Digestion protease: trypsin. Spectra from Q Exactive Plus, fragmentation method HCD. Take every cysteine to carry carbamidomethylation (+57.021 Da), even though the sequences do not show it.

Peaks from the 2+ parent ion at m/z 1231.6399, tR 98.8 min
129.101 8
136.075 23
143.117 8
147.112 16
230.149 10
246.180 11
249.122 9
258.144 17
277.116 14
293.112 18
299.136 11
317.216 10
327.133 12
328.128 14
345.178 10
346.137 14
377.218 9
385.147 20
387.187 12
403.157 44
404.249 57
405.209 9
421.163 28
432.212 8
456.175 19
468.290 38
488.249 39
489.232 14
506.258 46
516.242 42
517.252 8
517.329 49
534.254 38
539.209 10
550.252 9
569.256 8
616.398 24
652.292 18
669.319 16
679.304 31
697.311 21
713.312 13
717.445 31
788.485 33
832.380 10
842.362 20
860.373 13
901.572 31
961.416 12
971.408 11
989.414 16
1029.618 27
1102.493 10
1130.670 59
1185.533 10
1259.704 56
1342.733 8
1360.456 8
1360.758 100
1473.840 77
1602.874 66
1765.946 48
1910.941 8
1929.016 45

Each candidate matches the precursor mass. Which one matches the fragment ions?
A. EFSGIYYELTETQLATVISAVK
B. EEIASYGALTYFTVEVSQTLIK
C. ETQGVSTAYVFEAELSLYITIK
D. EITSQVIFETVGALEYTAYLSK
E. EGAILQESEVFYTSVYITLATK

Select A (EFSGIYYELTETQLATVISAVK). Looking at matched b and y ions, we get 23 for A, 2 for B, 1 for C, 1 for D and 2 for E.

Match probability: 0.99
Labelled peaks: y1 at 147.112; y2 at 246.180; y3 at 317.216; y4 at 404.249; y5 at 517.329; y6 at 616.398; y7 at 717.445; y8 at 788.485; y9 at 901.572; y10 at 1029.618; y11 at 1130.670; y12 at 1259.704; y13 at 1360.758; y14 at 1473.840; y15 at 1602.874; y16 at 1765.946; y17 at 1929.016; b2 at 277.116; b4 at 421.163; b5 at 534.254; b6 at 697.311; b7 at 860.373; b8 at 989.414; b9 at 1102.493; y1-H2O at 129.101; y13-H2O at 1342.733; b3-H2O at 346.137; b4-H2O at 403.157; b5-H2O at 516.242; b6-H2O at 679.304; b7-H2O at 842.362; b8-H2O at 971.408; b10-H2O at 1185.533; a2 at 249.122; a5 at 506.258; a6 at 669.319; a7 at 832.380; internal-SGI at 258.144; internal-YE at 293.112; internal-YY-CO at 299.136; internal-YY at 327.133; internal-FSGI at 405.209; internal-YYE at 456.175; internal-IYYE at 569.256; immonium Y at 136.075